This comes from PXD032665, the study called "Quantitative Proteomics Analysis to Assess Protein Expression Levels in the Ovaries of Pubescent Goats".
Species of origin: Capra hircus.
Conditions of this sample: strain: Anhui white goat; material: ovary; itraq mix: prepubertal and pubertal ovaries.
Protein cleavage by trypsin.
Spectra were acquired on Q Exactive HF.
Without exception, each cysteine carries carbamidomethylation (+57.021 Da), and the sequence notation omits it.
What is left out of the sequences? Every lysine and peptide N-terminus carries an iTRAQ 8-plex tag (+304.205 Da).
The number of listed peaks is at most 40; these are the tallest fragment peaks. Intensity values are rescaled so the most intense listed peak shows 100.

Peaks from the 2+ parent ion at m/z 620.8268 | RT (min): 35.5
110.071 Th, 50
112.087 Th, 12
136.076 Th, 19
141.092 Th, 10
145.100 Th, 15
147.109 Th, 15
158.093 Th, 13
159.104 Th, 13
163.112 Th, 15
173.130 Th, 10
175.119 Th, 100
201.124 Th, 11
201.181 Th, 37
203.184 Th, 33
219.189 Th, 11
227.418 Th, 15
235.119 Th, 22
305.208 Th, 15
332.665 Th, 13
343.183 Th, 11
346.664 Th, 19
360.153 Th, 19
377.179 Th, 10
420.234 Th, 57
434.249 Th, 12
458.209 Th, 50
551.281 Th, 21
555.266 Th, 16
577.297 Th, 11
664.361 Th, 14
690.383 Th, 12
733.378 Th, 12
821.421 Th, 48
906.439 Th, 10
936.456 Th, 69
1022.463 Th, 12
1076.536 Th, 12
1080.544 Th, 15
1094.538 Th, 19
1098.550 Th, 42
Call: DMLSISDR
Chance of being right: 98%
Mods: only the fixed ones; Calculated mass: 1239.6436 Da; Mass error: -3.7 ppm; Explained intensity: 36%; Bonds covered: 5 of 7; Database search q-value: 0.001; Precursor neutral mass: 1239.639 Da
Matched peaks:
- 112.087: imm. R-NH3
- 158.093: y1-NH3
- 175.119: y1
- 360.153: y3-NH3
- 377.179: y3
- 420.234: b1
- 551.281: b2
- 577.297: y5
- 664.361: b3
- 690.383: y6
- 733.378: b4-H2O
- 821.421: y7